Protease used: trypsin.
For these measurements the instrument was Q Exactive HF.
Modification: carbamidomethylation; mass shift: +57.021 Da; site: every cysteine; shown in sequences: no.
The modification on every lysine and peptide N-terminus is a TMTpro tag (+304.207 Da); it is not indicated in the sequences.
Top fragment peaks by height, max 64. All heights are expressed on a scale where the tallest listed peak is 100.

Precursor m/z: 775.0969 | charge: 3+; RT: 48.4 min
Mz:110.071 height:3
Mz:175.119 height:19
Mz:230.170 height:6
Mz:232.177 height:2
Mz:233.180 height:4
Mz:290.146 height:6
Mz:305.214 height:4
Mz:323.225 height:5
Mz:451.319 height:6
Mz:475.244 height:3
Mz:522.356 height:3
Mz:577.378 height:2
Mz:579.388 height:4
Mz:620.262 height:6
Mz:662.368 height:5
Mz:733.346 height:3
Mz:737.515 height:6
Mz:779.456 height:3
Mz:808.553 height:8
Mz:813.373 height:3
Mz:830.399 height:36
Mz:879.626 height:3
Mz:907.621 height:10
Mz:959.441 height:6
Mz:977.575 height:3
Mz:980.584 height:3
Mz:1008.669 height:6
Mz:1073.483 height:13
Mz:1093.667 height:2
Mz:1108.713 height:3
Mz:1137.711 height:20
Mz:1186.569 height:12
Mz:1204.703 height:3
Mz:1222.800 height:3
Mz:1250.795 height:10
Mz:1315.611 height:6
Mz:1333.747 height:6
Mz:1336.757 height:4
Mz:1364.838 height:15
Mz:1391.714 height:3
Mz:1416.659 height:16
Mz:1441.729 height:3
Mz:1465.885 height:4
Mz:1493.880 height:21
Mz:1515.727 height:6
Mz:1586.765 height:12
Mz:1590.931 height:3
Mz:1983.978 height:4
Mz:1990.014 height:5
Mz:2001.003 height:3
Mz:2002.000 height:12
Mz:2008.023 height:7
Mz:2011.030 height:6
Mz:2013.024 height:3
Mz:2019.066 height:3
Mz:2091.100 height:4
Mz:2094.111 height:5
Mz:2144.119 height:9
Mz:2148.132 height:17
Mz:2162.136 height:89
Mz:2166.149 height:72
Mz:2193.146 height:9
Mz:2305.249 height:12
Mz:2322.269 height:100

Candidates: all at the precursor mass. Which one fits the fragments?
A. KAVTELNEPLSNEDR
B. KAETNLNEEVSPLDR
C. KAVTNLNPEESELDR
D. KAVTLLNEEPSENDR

Chosen: A (KAVTELNEPLSNEDR).

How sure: secure
Interpreted peaks:
y1 175.119
y2 290.146
y5 620.262
y6 733.346
y7 830.399
y8 959.441
y9 1073.483
y10 1186.569
y11 1315.611
y12 1416.659
y13 1515.727
y14 1586.765
b1 737.515
b2 808.553
b3 907.621
b4 1008.669
b5 1137.711
b6 1250.795
b7 1364.838
b8 1493.880
b9 1590.931
y7-17 813.373
a3 879.626
a6 1222.800
a8 1465.885
intact tag 305.214